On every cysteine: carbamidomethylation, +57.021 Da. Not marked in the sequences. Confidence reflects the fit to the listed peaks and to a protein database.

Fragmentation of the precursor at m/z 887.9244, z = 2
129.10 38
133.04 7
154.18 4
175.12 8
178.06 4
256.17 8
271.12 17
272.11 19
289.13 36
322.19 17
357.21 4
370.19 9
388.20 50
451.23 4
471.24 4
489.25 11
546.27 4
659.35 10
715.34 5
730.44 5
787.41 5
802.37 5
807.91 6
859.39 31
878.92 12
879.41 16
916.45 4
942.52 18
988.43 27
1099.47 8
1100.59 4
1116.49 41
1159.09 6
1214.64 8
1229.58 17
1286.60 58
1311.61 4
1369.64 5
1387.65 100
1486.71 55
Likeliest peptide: CKVTGLQEGSTYEFR [confident, 99%]
Modified residues: only the fixed ones
Calculated monoisotopic mass: 1773.8356 Da
Matched intensity: 85%
Backbone bonds with an ion: 13 of 14
Protein match: Titin (TTN, Q8WZ42)
Species: Homo sapiens
Observed mass: 1773.834 Da
Stretches of unproven order: T11-Y12
Assignments: y1+ 175.12, y2+ 322.19, y3+ 451.23, y5+ 715.34, y6+ 802.37, y7+ 859.39, y8+ 988.43, y9+ 1116.49, y10+ 1229.58, y11+ 1286.60, y12+ 1387.65, y13+ 1486.71, y14++ 807.91, b2+ 289.13, b3+ 388.20, b4+ 489.25, b5+ 546.27, b6+ 659.35, b7+ 787.41, b8+ 916.45, y9-NH3+ 1099.47, y12-H2O+ 1369.64, b2-H2O+ 271.12, b2-NH3+ 272.11, b3-H2O+ 370.19, b4-H2O+ 471.24, a1+ 133.04, precursor-H2O++ 878.92, precursor-NH3++ 879.41

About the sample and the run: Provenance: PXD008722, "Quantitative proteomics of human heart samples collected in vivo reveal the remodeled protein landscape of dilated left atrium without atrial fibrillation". Sample species: Homo sapiens. Recorded for this sample: material: right atrium biopsy; clinical group: mitral valve regurgitation; fraction: 8. Protease for the digest: trypsin. Tandem mass spectra were obtained on Q Exactive by means of HCD fragmentation.